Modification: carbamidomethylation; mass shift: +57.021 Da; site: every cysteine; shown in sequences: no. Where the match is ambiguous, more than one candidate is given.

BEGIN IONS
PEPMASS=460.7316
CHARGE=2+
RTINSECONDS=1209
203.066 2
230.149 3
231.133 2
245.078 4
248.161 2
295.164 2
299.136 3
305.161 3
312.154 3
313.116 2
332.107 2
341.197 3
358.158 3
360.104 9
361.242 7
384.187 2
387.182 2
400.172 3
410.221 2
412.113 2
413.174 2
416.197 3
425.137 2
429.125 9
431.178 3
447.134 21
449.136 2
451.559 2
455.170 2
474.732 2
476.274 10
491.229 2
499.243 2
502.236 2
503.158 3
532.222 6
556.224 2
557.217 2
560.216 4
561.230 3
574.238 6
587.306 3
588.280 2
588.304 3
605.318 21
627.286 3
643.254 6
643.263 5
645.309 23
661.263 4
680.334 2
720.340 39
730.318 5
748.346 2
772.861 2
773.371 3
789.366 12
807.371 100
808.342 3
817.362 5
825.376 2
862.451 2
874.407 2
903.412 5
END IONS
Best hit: LSDEDLTK (99%)
Mods: none | Elemental formula: C38H65N9O17 | Theoretical neutral mass: 919.4498 Da | Mass error: -1.3 ppm | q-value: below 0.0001 | Protein match: Uncharacterized protein (CCNA_01784, A0A0H3C8T9) | Measured neutral mass: 919.449 Da | Stretches of unproven order: T7-K8
Ion assignments:
248.161  y2
361.242  y3
476.274  y4
605.318  y5
720.340  y6
807.371  y7
560.216  b5
230.149  y2-H2O
231.133  y2-NH3
587.306  y5-H2O
588.280  y5-NH3
789.366  y7-H2O
532.222  a5
203.066  SD internal
245.078  DE internal
332.107  SDE internal
358.158  EDL internal
360.104  DED internal
447.134  SDED internal

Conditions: The analysed material came from Caulobacter vibrioides NA1000. Conditions of this sample: strain: NA1000; material: whole cells. Digest: trypsin. Spectra from timsTOF Pro.